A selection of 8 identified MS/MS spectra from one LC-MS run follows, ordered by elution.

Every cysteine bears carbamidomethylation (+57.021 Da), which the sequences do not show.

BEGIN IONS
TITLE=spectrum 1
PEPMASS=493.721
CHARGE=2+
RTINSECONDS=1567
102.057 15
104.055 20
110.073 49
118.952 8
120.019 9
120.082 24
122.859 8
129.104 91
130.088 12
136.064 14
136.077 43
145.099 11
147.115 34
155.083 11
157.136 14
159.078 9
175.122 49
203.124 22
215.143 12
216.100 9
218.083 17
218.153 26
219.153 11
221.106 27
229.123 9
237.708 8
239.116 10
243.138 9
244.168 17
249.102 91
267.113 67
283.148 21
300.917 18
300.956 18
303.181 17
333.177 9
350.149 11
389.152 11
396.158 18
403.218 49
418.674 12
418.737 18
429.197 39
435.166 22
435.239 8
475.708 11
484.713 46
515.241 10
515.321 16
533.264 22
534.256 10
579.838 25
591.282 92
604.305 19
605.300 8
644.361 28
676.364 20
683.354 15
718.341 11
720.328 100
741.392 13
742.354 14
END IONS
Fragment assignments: 102.057 (a(1)), 104.055 (imm M), 110.073 (imm H), 175.122 (y(1)), 239.116 (a(2)), 249.102 (b(2)-18), 267.113 (b(2)), 396.158 (b(3)), 403.218 (y(3)), 429.197 (y(7)^2+), 435.166 (b(4)-18), 484.713 (precursor-18^2+), 534.256 (y(4)), 591.282 (y(5)), 720.328 (y(6))
ID: EHEGMPMR
Assignment confidence: almost certain

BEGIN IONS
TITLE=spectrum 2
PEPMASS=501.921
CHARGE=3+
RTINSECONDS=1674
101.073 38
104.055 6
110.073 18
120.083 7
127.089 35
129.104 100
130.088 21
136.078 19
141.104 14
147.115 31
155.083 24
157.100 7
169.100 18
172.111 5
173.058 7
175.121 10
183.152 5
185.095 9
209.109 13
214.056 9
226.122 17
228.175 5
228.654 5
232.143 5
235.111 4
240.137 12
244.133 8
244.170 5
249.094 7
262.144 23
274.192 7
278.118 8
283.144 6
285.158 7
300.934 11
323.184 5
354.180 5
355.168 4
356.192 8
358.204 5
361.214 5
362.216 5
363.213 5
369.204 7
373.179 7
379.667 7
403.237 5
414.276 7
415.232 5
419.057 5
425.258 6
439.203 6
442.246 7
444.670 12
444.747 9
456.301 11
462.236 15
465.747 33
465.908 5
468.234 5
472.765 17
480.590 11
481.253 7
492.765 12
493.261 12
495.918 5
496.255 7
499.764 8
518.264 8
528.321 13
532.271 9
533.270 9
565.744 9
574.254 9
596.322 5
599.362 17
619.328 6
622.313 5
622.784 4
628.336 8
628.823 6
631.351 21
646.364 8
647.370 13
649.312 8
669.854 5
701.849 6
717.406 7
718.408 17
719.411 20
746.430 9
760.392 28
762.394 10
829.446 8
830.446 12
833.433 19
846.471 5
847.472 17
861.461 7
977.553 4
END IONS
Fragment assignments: 104.055 (imm M), 110.073 (imm H), 120.083 (imm F), 129.104 (y(1)-18), 130.088 (y(1)-17), 147.115 (y(1)), 185.095 (b(2)-64), 249.094 (b(2)), 379.667 (b(6)^2+), 414.276 (y(4)), 480.590 (precursor-64^3+), 495.918 (precursor-18^3+), 496.255 (precursor-18^3+ iso1), 499.764 (y(9)^2+), 528.321 (y(5)), 565.744 (b(10)-17^2+), 574.254 (b(10)^2+), 599.362 (y(6)), 619.328 (y(11)-18^2+), 622.784 (b(11)^2+), 628.336 (y(11)^2+), 669.854 (y(12)-64^2+), 701.849 (y(12)^2+), 746.430 (y(7)), 861.461 (y(8))
ID: TM[Oxidation]EKHDFANGPIK
Assignment confidence: almost certain

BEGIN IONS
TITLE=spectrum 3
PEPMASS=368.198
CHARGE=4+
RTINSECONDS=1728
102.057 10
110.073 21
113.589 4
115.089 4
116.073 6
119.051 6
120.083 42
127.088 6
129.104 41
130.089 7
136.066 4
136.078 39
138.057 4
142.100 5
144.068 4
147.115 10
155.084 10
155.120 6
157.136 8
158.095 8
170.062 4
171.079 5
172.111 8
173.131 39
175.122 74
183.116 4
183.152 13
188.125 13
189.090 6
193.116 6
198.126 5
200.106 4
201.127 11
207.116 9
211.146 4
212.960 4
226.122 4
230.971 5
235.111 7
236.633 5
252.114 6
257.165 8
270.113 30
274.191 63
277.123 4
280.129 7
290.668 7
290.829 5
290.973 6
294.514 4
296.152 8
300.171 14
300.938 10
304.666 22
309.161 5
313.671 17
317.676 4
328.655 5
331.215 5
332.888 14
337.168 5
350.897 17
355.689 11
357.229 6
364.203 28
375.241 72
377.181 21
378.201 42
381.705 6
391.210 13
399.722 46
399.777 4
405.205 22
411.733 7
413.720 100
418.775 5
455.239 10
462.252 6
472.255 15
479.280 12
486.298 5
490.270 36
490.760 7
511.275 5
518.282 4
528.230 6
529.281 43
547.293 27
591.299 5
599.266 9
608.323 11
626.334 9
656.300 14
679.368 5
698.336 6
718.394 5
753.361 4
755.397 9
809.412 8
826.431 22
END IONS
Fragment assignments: 102.057 (imm E), 110.073 (imm H), 120.083 (imm F), 127.088 (PG-28 internal), 155.084 (PG internal), 158.095 (y(1)-17), 173.131 (TV-28 internal), 175.122 (y(1)), 183.116 (TV-18 internal), 188.125 (y(3)^2+), 201.127 (TV internal), 211.146 (b(2)-17), 226.122 (APG internal), 236.633 (y(4)-18^2+), 252.114 (NH internal), 257.165 (y(2)-17), 270.113 (PGD internal), 274.191 (y(2)), 277.123 (EF internal), 296.152 (b(5)-17^2+), 304.666 (b(5)^2+), 313.671 (y(6)-18^2+), 357.229 (y(3)-18), 375.241 (y(3)), 378.201 (b(6)^2+), 405.205 (b(7)-17^2+), 413.720 (b(7)^2+), 462.252 (b(4)-17), 472.255 (y(4)-18), 479.280 (b(4)), 490.270 (y(4)), 490.760 (b(9)^2+), 528.230 (NHEF internal), 529.281 (y(5)-18), 547.293 (y(5)), 591.299 (b(5)-17), 608.323 (b(5)), 626.334 (y(6)-18), 755.397 (b(6)), 809.412 (b(7)-17), 826.431 (b(7))
ID: KVNHEFAPGDTVR
Assignment confidence: almost certain

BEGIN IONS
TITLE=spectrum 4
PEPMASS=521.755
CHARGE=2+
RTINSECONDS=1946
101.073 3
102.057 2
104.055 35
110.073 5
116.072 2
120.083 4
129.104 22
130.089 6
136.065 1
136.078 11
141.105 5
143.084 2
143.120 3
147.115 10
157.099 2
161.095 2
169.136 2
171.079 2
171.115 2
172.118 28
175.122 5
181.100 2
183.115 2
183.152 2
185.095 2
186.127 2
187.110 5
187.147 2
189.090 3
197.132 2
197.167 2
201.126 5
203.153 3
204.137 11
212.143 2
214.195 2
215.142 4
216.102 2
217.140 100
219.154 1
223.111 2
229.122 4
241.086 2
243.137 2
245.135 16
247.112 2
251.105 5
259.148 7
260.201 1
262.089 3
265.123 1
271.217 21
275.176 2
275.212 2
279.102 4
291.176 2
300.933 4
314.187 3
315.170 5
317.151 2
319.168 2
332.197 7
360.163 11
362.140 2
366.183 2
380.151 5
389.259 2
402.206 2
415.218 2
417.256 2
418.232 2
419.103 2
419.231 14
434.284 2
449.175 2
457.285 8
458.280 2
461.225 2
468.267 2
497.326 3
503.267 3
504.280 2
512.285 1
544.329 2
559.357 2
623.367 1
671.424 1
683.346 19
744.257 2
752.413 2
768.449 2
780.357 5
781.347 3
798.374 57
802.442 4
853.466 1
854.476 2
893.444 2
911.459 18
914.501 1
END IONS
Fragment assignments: 101.073 (imm Q), 104.055 (imm M), 129.104 (y(1)-18), 130.089 (y(1)-17), 136.078 (imm Y), 147.115 (y(1)), 161.095 (TS-28 internal), 171.079 (TS-18 internal), 186.127 (y(2)-18), 187.110 (y(2)-17), 189.090 (TS internal), 201.126 (LD-28 internal), 204.137 (y(2)), 216.102 (SQ internal), 217.140 (a(2)), 229.122 (LD internal), 245.135 (b(2)), 247.112 (YT-18 internal), 251.105 (DY-28 internal), 265.123 (YT internal), 279.102 (DY internal), 314.187 (y(3)-18), 315.170 (y(3)-17), 317.151 (TSQ internal), 332.197 (y(3)), 360.163 (b(3)), 362.140 (DYT-18 internal), 380.151 (DYT internal), 402.206 (y(4)-17), 419.231 (y(4)), 683.346 (y(6)), 780.357 (y(7)-18), 781.347 (y(7)-17), 798.374 (y(7)), 893.444 (y(8)-18), 911.459 (y(8))
ID: MLDYTSQGK
Assignment confidence: almost certain

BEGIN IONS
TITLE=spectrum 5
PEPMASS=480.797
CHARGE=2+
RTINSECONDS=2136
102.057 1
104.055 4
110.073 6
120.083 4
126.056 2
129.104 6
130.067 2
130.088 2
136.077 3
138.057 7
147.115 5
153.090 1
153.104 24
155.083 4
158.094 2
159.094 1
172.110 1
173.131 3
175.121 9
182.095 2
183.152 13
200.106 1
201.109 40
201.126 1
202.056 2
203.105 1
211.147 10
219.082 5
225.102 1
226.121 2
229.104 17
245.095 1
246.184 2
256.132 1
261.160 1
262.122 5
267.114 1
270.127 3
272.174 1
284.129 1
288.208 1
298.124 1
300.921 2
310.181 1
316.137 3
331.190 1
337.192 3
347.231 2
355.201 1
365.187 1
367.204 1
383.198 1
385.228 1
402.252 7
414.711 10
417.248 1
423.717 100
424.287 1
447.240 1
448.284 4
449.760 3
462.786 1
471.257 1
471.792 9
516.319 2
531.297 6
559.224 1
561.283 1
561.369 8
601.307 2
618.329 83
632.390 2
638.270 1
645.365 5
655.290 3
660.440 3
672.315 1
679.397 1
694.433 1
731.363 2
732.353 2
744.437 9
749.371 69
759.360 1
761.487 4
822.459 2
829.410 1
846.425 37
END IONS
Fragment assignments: 129.104 (y(1)-18), 130.088 (y(1)-17), 147.115 (y(1)), 172.110 (a(2)), 182.095 (b(2)-18), 200.106 (b(2)), 246.184 (y(2)), 284.129 (b(3)-17), 347.231 (y(3)), 383.198 (b(4)-17), 448.284 (y(4)), 471.792 (precursor-18^2+), 561.369 (y(5)), 660.440 (y(6)), 761.487 (y(7))
ID: QATVLTTVK
Assignment confidence: highly likely
Looks chimeric with: IPMSENIR (2+, m/z 480.26): 175.121 (y(1)), 211.147 (b(2)), 288.208 (y(2)), 402.252 (y(3)), 531.297 (y(4)), 618.329 (y(5)), 672.315 (b(6)), 749.371 (y(6)), 846.425 (y(7))

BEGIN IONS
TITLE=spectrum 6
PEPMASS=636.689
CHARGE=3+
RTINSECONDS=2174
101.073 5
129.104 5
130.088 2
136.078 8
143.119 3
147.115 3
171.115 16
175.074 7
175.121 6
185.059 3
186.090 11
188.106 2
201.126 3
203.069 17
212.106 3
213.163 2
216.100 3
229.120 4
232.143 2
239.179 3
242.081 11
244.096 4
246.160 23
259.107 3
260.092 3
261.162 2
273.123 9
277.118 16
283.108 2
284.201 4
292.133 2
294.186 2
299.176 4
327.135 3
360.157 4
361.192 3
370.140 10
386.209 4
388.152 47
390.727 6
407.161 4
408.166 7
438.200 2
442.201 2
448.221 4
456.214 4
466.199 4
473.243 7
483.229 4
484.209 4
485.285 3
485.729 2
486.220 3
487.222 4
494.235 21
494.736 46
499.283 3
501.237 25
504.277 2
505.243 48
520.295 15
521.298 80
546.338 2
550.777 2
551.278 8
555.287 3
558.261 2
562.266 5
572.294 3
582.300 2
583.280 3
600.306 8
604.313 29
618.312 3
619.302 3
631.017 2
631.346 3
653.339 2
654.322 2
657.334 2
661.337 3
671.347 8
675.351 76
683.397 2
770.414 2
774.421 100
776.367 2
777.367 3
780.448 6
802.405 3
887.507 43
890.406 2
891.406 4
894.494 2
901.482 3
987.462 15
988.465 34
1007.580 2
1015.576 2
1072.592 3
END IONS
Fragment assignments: 101.073 (imm Q), 129.104 (y(1)-18), 130.088 (y(1)-17), 147.115 (y(1)), 188.106 (a(2)), 201.126 (y(2)-17), 216.100 (b(2)), 390.727 (y(7)^2+), 546.338 (y(5)), 631.017 (precursor-17^3+), 631.346 (precursor-17^3+ iso1), 683.397 (y(6)), 780.448 (y(7)), 802.405 (b(7)), 894.494 (y(8)), 901.482 (b(8)), 1007.580 (y(9))
ID: NTTDKEIVINPHIQSAK
Assignment confidence: highly likely
Looks chimeric with: VAIPNDVSNEGR (2+, m/z 635.83): 171.115 (b(2)), 175.121 (y(1)), 232.143 (y(2)), 284.201 (b(3)), 562.266 (y(5)), 661.337 (y(6)), 776.367 (y(7)), 890.406 (y(8)), 987.462 (y(9))

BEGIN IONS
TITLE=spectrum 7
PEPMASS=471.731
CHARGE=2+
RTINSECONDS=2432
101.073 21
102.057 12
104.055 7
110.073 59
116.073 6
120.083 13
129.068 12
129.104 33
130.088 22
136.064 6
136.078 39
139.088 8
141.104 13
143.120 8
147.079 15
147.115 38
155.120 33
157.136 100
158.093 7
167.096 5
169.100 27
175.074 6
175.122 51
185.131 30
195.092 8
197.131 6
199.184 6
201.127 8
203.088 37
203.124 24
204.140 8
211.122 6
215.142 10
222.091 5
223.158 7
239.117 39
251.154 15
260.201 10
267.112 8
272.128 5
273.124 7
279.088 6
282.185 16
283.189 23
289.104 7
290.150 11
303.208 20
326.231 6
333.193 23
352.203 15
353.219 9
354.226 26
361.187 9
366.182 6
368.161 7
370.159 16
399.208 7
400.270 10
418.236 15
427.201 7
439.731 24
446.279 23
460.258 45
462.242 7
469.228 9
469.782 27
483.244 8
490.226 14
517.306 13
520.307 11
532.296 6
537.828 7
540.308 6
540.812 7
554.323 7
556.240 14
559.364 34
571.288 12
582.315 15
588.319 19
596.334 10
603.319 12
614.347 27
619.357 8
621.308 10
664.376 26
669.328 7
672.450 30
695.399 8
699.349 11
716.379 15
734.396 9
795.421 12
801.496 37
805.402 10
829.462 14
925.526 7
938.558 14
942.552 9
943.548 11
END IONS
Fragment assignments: 104.055 (imm M), 120.083 (imm F), 129.104 (y(1)-18), 130.088 (y(1)-17), 147.115 (y(1)), 279.088 (b(2)), 303.208 (y(3)), 418.236 (y(4)), 439.731 (precursor-64^2+), 517.306 (y(5)), 664.376 (y(6)), 795.421 (y(7))
ID: M[Oxidation]MFVDGVK
Assignment confidence: highly likely
Alternatives: MM[Oxidation]FVDGVK (less likely)
Positional isomers that this scan does not fully resolve.
Looks chimeric with: VMTHLIQQGLDR (3+, m/z 470.93): 175.122 (y(1)), 290.150 (y(2)), 460.258 (y(4)), 469.228 (b(4)), 582.315 (b(5)), 588.319 (y(5)), 695.399 (b(6)), 716.379 (y(6)), 829.462 (y(7)), 942.552 (y(8))

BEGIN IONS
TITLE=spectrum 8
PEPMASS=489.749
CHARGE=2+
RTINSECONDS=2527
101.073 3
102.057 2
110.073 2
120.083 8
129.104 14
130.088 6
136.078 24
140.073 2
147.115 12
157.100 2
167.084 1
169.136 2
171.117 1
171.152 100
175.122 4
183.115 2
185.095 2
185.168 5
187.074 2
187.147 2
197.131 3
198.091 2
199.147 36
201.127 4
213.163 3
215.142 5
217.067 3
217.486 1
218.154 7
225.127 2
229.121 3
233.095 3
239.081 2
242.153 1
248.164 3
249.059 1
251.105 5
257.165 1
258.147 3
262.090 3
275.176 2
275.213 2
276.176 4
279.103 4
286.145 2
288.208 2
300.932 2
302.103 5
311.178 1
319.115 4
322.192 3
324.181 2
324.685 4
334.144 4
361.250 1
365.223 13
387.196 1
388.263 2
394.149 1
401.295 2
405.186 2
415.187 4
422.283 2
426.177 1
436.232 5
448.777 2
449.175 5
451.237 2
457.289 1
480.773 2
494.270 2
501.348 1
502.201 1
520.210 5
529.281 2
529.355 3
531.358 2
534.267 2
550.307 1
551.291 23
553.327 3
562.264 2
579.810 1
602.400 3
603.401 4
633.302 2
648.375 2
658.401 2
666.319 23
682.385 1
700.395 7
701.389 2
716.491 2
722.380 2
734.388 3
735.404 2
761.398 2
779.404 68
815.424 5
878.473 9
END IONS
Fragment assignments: 120.083 (imm F), 129.104 (y(1)-18), 130.088 (y(1)-17), 136.078 (imm Y), 147.115 (y(1)), 251.105 (a(2)), 275.213 (y(2)), 279.103 (b(2)), 422.283 (y(3)), 426.177 (b(3)), 553.327 (y(4)), 700.395 (y(5)), 815.424 (y(6))
ID: YDFMFKK
Assignment confidence: highly likely

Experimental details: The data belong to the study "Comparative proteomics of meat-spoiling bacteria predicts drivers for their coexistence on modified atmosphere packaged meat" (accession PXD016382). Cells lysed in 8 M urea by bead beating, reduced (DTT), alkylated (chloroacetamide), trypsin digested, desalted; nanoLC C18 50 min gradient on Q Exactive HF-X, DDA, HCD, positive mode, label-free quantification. Conditions of this sample: material: bacterial cells; medium: meat simulation medium; time: exponential growth phase. Cleavage enzyme: trypsin. MS/MS on Q Exactive HF-X, fragmentation by HCD.